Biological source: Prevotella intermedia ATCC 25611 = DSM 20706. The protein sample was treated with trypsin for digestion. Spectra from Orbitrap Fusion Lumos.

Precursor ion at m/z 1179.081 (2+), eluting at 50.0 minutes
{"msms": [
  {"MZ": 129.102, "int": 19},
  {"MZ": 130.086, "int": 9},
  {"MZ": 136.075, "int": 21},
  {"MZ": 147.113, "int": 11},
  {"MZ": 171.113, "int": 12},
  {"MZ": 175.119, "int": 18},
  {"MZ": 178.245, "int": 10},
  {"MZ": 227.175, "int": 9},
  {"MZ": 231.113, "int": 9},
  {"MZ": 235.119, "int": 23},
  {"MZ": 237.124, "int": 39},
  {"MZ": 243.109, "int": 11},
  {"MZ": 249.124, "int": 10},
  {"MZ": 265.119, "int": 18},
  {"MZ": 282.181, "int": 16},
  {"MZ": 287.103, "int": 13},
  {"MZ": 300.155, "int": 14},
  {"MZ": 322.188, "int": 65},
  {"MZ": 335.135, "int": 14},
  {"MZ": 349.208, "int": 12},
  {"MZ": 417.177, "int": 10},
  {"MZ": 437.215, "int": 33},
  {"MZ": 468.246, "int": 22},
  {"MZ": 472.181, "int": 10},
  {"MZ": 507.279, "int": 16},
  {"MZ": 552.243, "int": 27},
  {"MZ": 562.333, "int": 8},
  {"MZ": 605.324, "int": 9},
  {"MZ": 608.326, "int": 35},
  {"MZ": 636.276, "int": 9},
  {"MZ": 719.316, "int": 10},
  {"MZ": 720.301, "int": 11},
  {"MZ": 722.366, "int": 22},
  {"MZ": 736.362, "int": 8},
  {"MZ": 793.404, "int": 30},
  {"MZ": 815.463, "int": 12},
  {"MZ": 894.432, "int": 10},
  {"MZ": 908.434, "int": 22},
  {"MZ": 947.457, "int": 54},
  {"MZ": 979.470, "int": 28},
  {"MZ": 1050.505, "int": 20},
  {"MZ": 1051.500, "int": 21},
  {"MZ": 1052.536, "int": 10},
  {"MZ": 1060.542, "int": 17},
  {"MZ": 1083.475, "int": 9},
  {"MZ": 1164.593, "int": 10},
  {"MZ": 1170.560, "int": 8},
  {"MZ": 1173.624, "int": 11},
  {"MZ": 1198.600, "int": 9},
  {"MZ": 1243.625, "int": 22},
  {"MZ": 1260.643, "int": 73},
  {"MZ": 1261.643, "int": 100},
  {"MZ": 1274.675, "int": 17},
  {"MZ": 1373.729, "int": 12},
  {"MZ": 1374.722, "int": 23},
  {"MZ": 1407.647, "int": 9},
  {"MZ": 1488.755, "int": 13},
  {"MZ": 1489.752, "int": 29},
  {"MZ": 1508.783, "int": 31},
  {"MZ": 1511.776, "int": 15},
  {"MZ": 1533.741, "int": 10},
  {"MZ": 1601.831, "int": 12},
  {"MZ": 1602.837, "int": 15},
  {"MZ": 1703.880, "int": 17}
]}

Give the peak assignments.
b2: 171.113
y1: 175.119
b3: 300.155
y2: 322.188
y3: 437.215
y4: 552.243
int(PHTLL): 562.333
y6: 736.362
y8: 947.457
y9: 1060.542
b10: 1083.475
precursor-NH3++: 1170.560
y10: 1173.624
y11: 1274.675
y13: 1508.783

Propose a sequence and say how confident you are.
GLEFTDADPHTLLPNALDDFR
Estimated probability: 90%
Probable co-eluting peptide: TYGGQFTIDLPLAADANTGTTTK/2 at m/z 1178.58, with y1 147.113, b2 265.119, y3 349.208, y5 507.279, y6 608.326, y7 722.366, y8 793.404, y9 908.434, y10 979.470, y11 1050.505, y13 1260.643, y14 1373.729, y15 1488.755, y16 1601.831